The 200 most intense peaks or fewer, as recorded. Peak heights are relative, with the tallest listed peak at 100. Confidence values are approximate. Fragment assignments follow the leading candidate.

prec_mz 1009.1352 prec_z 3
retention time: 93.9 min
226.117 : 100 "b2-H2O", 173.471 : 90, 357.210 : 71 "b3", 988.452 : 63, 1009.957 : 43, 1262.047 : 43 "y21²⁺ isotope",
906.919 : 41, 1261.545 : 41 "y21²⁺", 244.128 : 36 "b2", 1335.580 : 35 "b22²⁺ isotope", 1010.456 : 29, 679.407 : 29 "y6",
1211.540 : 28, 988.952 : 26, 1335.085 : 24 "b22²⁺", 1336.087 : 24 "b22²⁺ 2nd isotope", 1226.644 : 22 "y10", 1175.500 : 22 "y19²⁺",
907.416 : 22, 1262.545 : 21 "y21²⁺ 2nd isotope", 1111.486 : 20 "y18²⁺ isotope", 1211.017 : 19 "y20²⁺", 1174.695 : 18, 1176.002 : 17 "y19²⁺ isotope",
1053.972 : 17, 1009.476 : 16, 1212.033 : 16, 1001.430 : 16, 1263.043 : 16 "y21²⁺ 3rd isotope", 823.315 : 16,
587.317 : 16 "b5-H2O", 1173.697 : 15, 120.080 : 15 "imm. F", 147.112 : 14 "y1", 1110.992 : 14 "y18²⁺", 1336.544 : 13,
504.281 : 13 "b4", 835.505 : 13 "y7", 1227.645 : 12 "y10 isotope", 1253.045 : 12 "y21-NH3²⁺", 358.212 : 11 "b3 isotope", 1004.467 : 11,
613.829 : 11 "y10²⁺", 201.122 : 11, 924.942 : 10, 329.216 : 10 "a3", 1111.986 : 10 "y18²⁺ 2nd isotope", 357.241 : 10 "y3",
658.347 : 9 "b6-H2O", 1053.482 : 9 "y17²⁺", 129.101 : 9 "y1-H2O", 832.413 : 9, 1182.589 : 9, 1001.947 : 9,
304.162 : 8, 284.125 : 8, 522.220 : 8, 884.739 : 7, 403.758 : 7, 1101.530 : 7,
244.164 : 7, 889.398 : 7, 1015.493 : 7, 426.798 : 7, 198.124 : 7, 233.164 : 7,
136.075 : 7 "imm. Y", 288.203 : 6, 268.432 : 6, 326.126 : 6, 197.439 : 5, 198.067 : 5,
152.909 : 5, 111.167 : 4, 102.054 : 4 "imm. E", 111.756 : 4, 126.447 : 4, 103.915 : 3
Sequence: (+43.01)-SLLFTAEDEEAC(+57.02)C(+57.02)MVNNYRPPQPLK, 90%
Theoretical neutral mass: 3024.3780 Da; Precursor error: +1.9 ppm; Intensity explained: 53%; Bonds covered: 12 of 24; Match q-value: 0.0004; Order not fixed by the main ion series: S1-L2, E9-V15, N16-Y18, P20-Q22, P23-L24

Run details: Sample source (organism): Labeo rohita. The sample: material: intestine tissue; treatment: vehicle (PBS injection); time: 48 hours post infection. Proteolysis was carried out with trypsin. The peptide ions were fragmented by HCD; the mass spectrometer was Orbitrap Fusion.